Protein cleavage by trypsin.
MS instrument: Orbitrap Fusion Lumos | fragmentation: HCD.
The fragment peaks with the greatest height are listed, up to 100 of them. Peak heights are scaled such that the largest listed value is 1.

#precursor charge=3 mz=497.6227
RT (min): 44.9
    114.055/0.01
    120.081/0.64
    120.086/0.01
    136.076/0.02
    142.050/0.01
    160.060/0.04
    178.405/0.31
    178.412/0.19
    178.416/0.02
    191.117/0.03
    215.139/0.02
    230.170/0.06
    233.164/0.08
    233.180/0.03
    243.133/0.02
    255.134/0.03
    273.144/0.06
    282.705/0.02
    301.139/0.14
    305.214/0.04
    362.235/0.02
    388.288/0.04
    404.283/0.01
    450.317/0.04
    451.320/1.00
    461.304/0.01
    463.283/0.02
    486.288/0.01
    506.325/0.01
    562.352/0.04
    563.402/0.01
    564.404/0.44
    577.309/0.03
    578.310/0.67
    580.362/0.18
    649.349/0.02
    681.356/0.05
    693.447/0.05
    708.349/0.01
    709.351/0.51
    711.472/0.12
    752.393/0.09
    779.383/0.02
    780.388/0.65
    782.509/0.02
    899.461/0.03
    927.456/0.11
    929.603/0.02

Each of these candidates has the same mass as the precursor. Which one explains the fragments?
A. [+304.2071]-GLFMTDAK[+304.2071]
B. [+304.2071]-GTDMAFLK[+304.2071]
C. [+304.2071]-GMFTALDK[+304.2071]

Choice B, [+304.2071]-GTDMAFLK[+304.2071].

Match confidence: 0.99
Interpreted peaks: y1 (451.320) | y2 (564.404) | y2²⁺ (282.705) | y3 (711.472) | y4 (782.509) | b1 (362.235) | b2 (463.283) | b3 (578.310) | b4 (709.351) | b5 (780.388) | b6 (927.456) | a4 (681.356) | a5 (752.393) | a6 (899.461) | imm. F (120.081) | intact tag (305.214)